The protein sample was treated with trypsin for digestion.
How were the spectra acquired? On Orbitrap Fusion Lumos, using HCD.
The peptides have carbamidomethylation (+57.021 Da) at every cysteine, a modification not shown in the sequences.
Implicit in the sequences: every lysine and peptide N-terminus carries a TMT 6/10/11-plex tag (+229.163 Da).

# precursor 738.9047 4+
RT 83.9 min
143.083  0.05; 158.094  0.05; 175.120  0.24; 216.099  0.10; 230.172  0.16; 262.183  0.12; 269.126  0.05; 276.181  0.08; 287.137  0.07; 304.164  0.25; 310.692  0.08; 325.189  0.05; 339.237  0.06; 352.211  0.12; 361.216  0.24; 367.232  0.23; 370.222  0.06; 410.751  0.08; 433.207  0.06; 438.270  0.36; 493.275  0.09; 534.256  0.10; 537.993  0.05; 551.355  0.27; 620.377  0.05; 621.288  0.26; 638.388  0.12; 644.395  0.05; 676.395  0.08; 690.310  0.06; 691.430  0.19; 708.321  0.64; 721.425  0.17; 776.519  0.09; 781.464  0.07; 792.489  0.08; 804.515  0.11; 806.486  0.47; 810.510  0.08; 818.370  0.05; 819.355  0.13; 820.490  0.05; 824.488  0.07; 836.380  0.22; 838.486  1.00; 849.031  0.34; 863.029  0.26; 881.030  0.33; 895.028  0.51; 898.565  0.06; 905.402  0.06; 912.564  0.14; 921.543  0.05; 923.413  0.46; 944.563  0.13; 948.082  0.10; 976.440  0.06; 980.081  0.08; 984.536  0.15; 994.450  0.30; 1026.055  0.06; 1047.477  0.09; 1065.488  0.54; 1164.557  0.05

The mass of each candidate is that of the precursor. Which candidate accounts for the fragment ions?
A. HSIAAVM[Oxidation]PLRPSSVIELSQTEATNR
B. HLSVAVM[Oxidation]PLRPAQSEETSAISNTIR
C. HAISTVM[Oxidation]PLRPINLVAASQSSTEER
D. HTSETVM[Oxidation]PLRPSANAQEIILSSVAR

C, which is HAISTVM[Oxidation]PLRPINLVAASQSSTEER. b and y ions matched: 3 for A, 3 for B, 24 for C and 2 for D.

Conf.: 0.99
Labelled peaks:
* 175.120 = y1
* 304.164 = y2
* 433.207 = y3
* 534.256 = y4
* 621.288 = y5
* 708.321 = y6
* 836.380 = y7
* 923.413 = y8
* 994.450 = y9
* 1065.488 = y10
* 1164.557 = y11
* 984.536 = y18(2+)
* 367.232 = b1
* 438.270 = b2
* 551.355 = b3
* 276.181 = b3(2+)
* 638.388 = b4
* 370.222 = b5(2+)
* 493.275 = b7(2+)
* 676.395 = b10(2+)
* 781.464 = b12(2+)
* 838.486 = b13(2+)
* 895.028 = b14(2+)
* 944.563 = b15(2+)
* 980.081 = b16(2+)
* 158.094 = y1-NH3
* 287.137 = y2-NH3
* 690.310 = y6-H2O
* 818.370 = y7-H2O
* 819.355 = y7-NH3
* 905.402 = y8-H2O
* 976.440 = y9-H2O
* 1047.477 = y10-H2O
* 620.377 = b4-H2O
* 310.692 = b4-H2O(2+)
* 721.425 = b5-H2O
* 361.216 = b5-H2O(2+)
* 820.490 = b6-H2O
* 410.751 = b6-H2O(2+)
* 921.543 = b7-CH4SO
* 339.237 = a1
* 143.083 = internal AA
* 216.099 = internal SQ
* 325.189 = internal PIN
* 691.430 = internal PLRPIN
* 230.172 = whole tag